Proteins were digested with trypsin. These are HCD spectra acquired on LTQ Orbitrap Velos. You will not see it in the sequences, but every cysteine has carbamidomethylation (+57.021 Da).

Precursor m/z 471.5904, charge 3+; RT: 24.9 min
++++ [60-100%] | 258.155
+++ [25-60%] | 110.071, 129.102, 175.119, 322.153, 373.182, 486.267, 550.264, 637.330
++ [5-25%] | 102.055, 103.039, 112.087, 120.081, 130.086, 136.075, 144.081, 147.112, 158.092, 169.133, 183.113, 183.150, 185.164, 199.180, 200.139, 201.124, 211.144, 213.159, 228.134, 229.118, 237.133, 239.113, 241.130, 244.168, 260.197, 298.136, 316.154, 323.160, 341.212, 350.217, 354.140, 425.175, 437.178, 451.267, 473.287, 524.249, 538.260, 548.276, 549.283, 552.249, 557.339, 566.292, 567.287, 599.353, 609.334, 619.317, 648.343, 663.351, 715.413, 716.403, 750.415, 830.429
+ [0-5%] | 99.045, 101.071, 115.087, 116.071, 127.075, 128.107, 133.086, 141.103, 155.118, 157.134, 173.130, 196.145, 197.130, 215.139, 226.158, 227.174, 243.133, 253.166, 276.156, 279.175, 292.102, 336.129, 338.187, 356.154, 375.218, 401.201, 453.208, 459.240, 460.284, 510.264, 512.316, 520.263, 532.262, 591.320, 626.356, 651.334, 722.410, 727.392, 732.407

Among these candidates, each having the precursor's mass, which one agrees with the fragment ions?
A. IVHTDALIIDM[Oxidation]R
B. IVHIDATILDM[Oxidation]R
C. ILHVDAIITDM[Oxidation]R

IVHTDALIIDM[Oxidation]R, choice A. The b and y ion matches total 11 for A, 8 for B and 4 for C.

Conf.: 99%
Annotated peaks: 258.155 y2-CH4SO, 175.119 y1, 110.071 H immonium, 486.267 y4-CH4SO, 637.330 b6, 322.153 y2, 373.182 y3-CH4SO, 550.264 y4, 437.178 y3, 599.353 y5-CH4SO, 350.217 b3, 566.292 b5, 830.429 y7-NH3, 158.092 y1-NH3, 425.175 int. HTDA, 354.140 int. HTD, 619.317 b6-H2O, 750.415 b7, 609.334 a6, 213.159 b2, 185.164 a2, 548.276 b5-H2O, 112.087 R-NH3 immonium, 663.351 y5, 451.267 b4, 732.407 b7-H2O, 336.129 int. HTD-H2O, 453.208 int. VHTD, 532.262 y4-H2O, 401.201 int. TDAL